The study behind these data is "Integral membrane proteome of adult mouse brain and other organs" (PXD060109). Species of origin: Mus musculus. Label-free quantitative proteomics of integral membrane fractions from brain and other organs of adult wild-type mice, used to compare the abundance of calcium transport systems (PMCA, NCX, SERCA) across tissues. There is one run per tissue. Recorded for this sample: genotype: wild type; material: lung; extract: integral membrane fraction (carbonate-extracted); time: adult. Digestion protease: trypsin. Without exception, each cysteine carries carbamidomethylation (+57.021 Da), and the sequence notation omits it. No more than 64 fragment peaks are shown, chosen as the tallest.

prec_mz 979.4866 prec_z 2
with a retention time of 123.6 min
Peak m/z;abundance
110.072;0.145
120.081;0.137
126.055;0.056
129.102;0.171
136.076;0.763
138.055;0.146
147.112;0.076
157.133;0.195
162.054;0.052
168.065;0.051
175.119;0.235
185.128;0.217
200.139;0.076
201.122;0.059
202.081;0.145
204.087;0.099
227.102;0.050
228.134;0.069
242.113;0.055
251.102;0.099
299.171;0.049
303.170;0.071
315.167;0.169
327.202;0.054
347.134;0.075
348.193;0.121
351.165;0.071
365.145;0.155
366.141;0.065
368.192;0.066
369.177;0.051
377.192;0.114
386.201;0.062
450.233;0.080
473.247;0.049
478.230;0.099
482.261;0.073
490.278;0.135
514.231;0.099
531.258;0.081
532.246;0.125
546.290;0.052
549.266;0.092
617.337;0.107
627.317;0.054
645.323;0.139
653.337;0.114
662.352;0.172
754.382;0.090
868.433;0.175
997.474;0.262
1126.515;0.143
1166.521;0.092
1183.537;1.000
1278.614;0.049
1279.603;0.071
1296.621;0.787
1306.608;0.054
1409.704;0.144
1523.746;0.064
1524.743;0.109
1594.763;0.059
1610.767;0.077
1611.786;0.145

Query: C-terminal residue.
R = arginine.

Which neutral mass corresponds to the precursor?
The calculation (m/z − 1.00728) × 2 returns 1956.959 Da.

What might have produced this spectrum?
  ALYSNILGEENTYLW[Oxidation]R, 0.90

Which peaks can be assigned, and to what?
imm Y	136.076
a2	157.133
y1	175.119
b2	185.128
internal NI-CO	200.139
internal SN	202.081
internal NI	228.134
internal YS	251.102
internal SNI	315.167
internal YSN-H2O	347.134
b3	348.193
internal YSN	365.145
y2	377.192
y3-NH3	473.247
internal LYSN	478.230
y3	490.278
b5-H2O	531.258
b5	549.266
b6-NH3	645.323
y4	653.337
b6	662.352
y5	754.382
y6	868.433
y7	997.474
y8	1126.515
y9-NH3	1166.521
y9	1183.537
y10-H2O	1278.614
y10-NH3	1279.603
y10	1296.621
y11	1409.704
y12	1523.746
y12 13C	1524.743
y13	1610.767

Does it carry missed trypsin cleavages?
None were missed.